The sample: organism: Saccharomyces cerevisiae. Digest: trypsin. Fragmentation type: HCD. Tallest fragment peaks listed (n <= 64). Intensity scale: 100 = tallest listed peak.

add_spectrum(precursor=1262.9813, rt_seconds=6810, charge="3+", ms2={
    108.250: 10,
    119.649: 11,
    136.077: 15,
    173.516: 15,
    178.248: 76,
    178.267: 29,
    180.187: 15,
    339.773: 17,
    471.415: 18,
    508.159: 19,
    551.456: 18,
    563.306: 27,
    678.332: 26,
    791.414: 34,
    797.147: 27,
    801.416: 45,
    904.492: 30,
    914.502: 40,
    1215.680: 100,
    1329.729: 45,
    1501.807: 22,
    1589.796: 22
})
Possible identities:
1) LLSDLMQLPNMAWDTIVEQSTANPTLLLDSETVK (0.90)
Modified residues: none | Formula: C166H272N40O56S2 | Share of listed intensity explained: 56% | Bond coverage: 9 of 33 | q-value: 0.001 | Measured neutral mass: 3785.922 Da | Residues the ladder does not order: L1-Q7, P9-S20, T21-A22, P24-L26, S30-K34
Fragment ions:
563.306,y5
678.332,y6
791.414,y7
801.416,b7
904.492,y8
914.502,b8
1215.680,y11
1329.729,y12
1501.807,y14